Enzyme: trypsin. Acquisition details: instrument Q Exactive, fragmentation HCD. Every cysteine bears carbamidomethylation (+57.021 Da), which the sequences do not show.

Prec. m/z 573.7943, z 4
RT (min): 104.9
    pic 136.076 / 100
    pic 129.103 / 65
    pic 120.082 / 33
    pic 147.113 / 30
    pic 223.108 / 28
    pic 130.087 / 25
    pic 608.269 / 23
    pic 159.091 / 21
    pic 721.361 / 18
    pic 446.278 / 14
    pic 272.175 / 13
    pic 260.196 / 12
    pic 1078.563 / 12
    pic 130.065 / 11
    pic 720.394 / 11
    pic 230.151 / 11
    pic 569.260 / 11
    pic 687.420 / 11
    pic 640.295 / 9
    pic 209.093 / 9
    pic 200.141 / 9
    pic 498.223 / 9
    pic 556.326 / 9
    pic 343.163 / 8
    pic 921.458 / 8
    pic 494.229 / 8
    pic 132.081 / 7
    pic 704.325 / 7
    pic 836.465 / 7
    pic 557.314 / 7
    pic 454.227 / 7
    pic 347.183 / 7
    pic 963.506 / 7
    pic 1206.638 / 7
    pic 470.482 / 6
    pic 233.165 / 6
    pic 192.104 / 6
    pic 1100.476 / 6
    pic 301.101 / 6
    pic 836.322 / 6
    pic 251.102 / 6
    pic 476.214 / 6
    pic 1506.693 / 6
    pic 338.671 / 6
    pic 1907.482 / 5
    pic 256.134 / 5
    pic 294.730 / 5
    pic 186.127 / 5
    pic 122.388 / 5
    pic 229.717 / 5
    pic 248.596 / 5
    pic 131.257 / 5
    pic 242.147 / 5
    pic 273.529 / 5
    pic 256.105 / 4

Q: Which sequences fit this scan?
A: SYKDNLYTTKDEFLQWIK
Confidence in the match: firm, 99%

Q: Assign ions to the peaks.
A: 136.076 immonium Y | 129.103 y_1-H2O | 120.082 immonium F | 147.113 y_1 | 223.108 a_2 | 130.087 y_1-NH3 | 608.269 b_5 | 159.091 immonium W | 721.361 b_6 | 446.278 y_3 | 260.196 y_2 | 1078.563 y_8 | 230.151 internal TK | 687.420 y_5 | 556.326 y_4-H2O | 343.163 internal DNL | 494.229 b_4 | 704.325 b_6-NH3 | 557.314 y_4-NH3 | 1206.638 y_9 | 251.102 b_2 | 476.214 b_4-H2O

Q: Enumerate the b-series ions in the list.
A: b2, b4, b5 and b6.

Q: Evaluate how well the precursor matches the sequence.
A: That is an error of +0.3 ppm, since the calculated m/z is 573.7941.

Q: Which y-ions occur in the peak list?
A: y1, y2, y3, y5, y8 and y9.